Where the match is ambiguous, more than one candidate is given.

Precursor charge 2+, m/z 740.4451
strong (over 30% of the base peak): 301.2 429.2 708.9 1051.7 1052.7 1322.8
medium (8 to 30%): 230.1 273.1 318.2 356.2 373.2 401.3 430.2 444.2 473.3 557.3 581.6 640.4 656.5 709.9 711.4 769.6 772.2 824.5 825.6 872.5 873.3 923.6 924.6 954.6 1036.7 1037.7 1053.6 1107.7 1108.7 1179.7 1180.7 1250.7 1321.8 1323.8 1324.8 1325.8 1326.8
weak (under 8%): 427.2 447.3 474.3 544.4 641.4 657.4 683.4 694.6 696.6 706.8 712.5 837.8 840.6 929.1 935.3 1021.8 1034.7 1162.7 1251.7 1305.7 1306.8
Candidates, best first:
* [+229.1629]-AQPNALVLAPTR: 0.99
Mods: a TMT 6/10/11-plex tag on the N-terminus
Elemental formula: C63[13C]4H115N18[15N]O18
Error: -1.1 ppm
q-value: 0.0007
Measured neutral mass: 1478.876 Da
Order not fixed by the main ion series: P10-T11
Assignments: a1 (273.1); b1 (301.2); y3-NH3 (356.2); y3 (373.2); a2 (401.3); y4-NH3 (427.2); b2 (429.2); b2 iso1 (430.2); y4 (444.2); y5 (557.3); b4 (640.4); y6 (656.5); y6 iso1 (657.4); a5 (683.4); b5 (711.4); b5 iso1 (712.5); y7 (769.6); b6 (824.5); b6 iso1 (825.6); y8 (840.6); b7 (923.6); b7 iso1 (924.6); y9 (954.6); y10-NH3 (1034.7); b8 (1036.7); b8 iso1 (1037.7); y10 (1051.7); y10 iso1 (1052.7); b9 (1107.7); b9 iso1 (1108.7); y11-NH3 (1162.7); y11 (1179.7); y11 iso1 (1180.7); b11 (1305.7); b11 iso1 (1306.8)

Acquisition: The sample derives from Pelagomonas calceolata. Recorded for this sample: strain: CCMP1756; material: cells; medium: Aquil synthetic seawater; mixed conditions: iron replete, deplete and resupply at high and low light, day and night, plus pooled reference; fraction: 3. Proteolytic enzyme: trypsin. Setup: LTQ Orbitrap Velos, CID. MS2 resolution: low (0.5 m/z tolerance).